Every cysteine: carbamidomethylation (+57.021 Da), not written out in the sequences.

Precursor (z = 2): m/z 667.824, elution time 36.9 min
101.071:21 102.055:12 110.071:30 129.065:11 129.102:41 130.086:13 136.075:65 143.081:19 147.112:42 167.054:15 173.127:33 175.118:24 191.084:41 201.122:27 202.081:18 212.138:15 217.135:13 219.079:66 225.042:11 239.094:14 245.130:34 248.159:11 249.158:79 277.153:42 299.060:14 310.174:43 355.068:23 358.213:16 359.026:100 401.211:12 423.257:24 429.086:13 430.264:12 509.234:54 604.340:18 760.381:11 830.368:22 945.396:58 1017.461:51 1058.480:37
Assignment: NSAQDLNACITK
Assignment confidence: 70%
Measured neutral mass: 1333.633 Da
Ion assignments:
101.071: Imm-Q
129.102: y1-H2O
130.086: y1-NH3
147.112: y1
202.081: b2
248.159: y2
401.211: y7-H2O++

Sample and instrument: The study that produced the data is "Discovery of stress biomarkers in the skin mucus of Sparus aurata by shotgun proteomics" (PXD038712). Species sampled: Sparus aurata. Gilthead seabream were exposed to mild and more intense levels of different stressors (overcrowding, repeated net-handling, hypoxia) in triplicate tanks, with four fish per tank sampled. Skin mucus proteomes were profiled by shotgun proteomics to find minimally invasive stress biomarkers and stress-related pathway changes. Experimental condition: material: skin mucus; treatment: hypoxia. The peptides come from proteins digested with trypsin. Mass spectrometer: Q Exactive.